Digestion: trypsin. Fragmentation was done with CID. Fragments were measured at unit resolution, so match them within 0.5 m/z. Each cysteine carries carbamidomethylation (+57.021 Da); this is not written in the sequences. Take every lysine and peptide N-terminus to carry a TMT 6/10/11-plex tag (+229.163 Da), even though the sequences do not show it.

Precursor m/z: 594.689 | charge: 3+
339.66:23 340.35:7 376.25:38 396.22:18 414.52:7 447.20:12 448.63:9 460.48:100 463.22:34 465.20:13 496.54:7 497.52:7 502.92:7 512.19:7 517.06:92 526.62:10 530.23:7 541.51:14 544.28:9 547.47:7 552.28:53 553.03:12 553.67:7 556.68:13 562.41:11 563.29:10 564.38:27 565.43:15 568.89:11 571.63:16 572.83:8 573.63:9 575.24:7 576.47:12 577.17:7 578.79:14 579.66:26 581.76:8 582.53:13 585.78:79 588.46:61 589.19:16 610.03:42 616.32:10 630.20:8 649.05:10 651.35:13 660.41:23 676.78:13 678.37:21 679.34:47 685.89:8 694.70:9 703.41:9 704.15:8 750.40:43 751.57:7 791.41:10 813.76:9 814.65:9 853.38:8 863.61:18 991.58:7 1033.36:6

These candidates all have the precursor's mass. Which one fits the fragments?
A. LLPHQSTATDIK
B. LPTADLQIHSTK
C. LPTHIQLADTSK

Option C.

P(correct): 0.99
Fragment matches: 376.25 (y1), 463.22 (y2), 564.38 (y3), 679.34 (y4), 750.40 (y5), 863.61 (y6), 991.58 (y7), 496.54 (y7++), 678.37 (b4), 339.66 (b4++), 791.41 (b5), 396.22 (b5++), 460.48 (b6++), 517.06 (b7++), 552.28 (b8++), 610.03 (b9++), 704.15 (b11++), 651.35 (b10-H2O++), 660.41 (b4-H2O or b10++), 751.57 (y5 isotope)